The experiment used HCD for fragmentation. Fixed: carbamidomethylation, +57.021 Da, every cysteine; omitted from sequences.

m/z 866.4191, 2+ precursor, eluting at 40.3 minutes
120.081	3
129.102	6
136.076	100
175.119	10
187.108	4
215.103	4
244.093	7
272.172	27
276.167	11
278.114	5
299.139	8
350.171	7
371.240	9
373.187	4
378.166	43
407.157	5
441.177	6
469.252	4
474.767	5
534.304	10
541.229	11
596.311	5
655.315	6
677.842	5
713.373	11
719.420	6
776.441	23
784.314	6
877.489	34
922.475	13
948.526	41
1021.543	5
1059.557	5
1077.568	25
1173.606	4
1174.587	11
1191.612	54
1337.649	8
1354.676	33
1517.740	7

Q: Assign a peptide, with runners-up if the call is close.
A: N(deam)VYYNEATGGKYVPR
Est. probability: 99%
Next best: -

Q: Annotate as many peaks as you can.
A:
136.076,immonium Y
1191.612,y11
378.166,b3
948.526,y9
877.489,y8
1354.676,y12
272.172,y2
1077.568,y10
776.441,y7
541.229,b4
1174.587,y11-NH3
175.119,y1
534.304,y4
371.240,y3
1337.649,y12-NH3
244.093,int NE
350.171,a3
1517.740,y13
719.420,y6
441.177,int YYN
784.314,b6
278.114,int YN
1059.557,y10-H2O
474.767,y9 2+
677.842,y12 2+
407.157,int YNE
596.311,y11 2+
215.103,b2
1173.606,y11-H2O
187.108,a2

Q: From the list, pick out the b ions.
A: b2, b3, b4 and b6.

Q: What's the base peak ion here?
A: The ion observed at m/z 136.076 is immonium Y. It represents the immonium ion of tyrosine.